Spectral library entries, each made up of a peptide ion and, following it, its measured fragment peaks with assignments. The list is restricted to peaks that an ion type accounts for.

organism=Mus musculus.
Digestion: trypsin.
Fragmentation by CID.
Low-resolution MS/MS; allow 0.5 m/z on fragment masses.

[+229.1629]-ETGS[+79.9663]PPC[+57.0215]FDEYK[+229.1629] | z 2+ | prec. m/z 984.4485
376.27	6.2 y1
517.23	6.0 b3
539.21	12.0 y2
586.14	91.1 b4-H3PO4
587.11	16.8 b4-H3PO4 13C
642.68	5.4 y8(2+)
668.24	32.5 y3
780.17	5.3 b6-H3PO4
783.18	6.5 y4
975.24	12.7 precursor-H2O(2+)
1187.30	11.6 y7
1202.48	15.0 b9-H3PO4
1266.41	6.5 y8-H2O
1284.50	100.0 y8
1285.63	48.1 y8 13C
1300.42	9.5 b9
Reliability: probable, 95%

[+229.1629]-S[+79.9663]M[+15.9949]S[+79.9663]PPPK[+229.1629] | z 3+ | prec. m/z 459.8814
285.77	39.6 y3(2+)
334.35	62.1 y4(2+)
355.75	36.8 b4-H3PO4(2+)
376.27	12.9 y1
404.25	18.8 b5-H3PO4(2+)
473.24	100.0 y2
474.21	20.3 y2 13C
570.26	33.2 y3
571.30	7.7 y3 13C
Reliability: confident, 99%

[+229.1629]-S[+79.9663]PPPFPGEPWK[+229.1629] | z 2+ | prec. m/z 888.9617
376.16	9.2 y1
397.09	38.2 b1
659.46	34.2 y3
690.87	37.5 y10(2+)
737.24	5.6 b5-H3PO4
880.04	13.5 precursor-H2O(2+)
942.32	25.8 y6
943.27	6.5 y6 13C
1020.38	9.6 b8-H3PO4
1118.32	8.1 b8
1186.51	9.5 y8
1187.61	4.1 y8 13C
1283.46	18.5 y9
1284.35	6.5 y9 13C
1380.57	100.0 y10
1381.63	33.3 y10 13C
Reliability: probable, 95%

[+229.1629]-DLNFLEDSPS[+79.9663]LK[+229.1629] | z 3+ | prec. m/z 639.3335
376.26	39.3 y1
377.44	100.0 y4(2+)
481.60	10.1 b6(2+)
582.48	49.6 b8(2+)
621.76	59.8 b9-H2O(2+)
630.65	75.7 b9(2+)
656.45	34.9 y3
665.25	11.7 b10-H3PO4(2+)
753.23	11.6 y4
Reliability: probable, 95%

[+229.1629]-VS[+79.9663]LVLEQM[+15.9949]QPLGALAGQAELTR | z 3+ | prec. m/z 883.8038
389.22	14.0 y3
518.23	18.5 y4
589.30	27.1 y5
648.94	42.9 y13(2+)
708.24	45.1 b4
717.25	17.6 y6
774.31	100.0 y7
775.39	31.2 y7 13C
782.43	29.0 b11(2+)
786.30	11.8 y15(2+)
797.36	17.3 b13-H3PO4(2+)
811.04	57.1 b12(2+)
821.42	45.8 b5
845.23	25.0 y8
902.96	35.2 b14(2+)
938.57	55.5 b15(2+)
950.28	43.4 b6
958.35	44.9 y9
1029.31	17.0 y10
1031.25	13.9 b17(2+)
1066.66	51.4 b18(2+)
1078.26	27.8 b7
1225.50	17.9 b8
1229.15	16.8 b21-H2O(2+)
1238.36	13.3 b21(2+)
1296.53	27.3 y13
1297.58	17.0 y13 13C
1353.51	56.4 b9
1354.58	32.5 b9 13C
Reliability: confident, 99%